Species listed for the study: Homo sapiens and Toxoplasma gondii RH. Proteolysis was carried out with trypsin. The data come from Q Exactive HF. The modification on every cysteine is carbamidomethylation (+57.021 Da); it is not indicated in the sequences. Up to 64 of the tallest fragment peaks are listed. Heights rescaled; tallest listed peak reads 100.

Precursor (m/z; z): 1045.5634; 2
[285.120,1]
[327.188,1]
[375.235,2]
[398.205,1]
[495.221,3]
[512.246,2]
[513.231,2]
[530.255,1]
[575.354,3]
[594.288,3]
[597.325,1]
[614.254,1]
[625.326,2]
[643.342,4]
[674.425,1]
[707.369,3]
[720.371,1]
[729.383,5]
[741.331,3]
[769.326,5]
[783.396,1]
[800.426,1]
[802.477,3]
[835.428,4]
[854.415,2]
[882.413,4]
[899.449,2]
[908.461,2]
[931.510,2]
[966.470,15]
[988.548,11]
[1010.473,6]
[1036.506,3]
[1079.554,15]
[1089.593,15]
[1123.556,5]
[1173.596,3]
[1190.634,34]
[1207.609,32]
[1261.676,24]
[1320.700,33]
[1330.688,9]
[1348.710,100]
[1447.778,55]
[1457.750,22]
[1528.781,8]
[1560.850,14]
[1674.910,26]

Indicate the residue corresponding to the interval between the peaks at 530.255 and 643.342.
The distance between the peaks is 113.087, which fits the residue mass of leucine or isoleucine (L/I), 113.084.

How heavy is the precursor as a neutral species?
2089.112 Da, which is the difference m/z − 1.00728 multiplied by 2.

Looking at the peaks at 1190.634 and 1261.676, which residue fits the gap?
The residue matching the gap of 71.042 is alanine (A), residue mass 71.037.

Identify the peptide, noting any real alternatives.
1) SGASINLVSATTGEQVTVSLR (99%)

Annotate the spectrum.
1348.71 is y_13; 1447.78 is y_14; 1190.63 is y_11; 1674.91 is y_16; 1261.68 is y_12; 1089.59 is y_10; 1560.85 is y_15; 988.55 is y_9; 1330.69 is y_13-H2O; 643.34 is b_7; 1173.60 is y_11-NH3; 802.48 is y_7; 575.35 is y_5; 625.33 is b_7-H2O; 513.23 is b_6-NH3; 375.24 is y_3; 512.25 is b_6-H2O; 931.51 is y_8; 285.12 is b_4-H2O; 530.26 is b_6; 674.43 is y_6; 398.21 is b_5-H2O

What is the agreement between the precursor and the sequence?
The expected m/z is 1045.5580, making the error +5.1 ppm.

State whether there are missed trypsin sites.
None.